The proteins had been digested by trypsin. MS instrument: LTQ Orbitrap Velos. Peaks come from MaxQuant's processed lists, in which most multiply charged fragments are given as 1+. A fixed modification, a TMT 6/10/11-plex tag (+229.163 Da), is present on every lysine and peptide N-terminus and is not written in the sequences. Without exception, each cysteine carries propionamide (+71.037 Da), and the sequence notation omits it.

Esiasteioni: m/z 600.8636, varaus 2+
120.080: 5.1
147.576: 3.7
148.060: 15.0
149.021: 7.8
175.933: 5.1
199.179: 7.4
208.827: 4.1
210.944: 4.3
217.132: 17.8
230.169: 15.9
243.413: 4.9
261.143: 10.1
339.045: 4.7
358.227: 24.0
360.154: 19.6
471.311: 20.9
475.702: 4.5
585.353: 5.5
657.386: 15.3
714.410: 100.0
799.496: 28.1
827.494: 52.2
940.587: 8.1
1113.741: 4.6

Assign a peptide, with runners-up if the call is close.
QLWGLLIE
ID confidence: near certain

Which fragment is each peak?
714.41 (b(4)); 827.49 (b(5)); 799.50 (a(5)); 358.23 (b(1)); 471.31 (b(2)); 230.17 (intact tag); 657.39 (b(3)); 148.06 (y(1)); 261.14 (y(2))

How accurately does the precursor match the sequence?
We calculate m/z 600.8631, so the error is +0.8 ppm.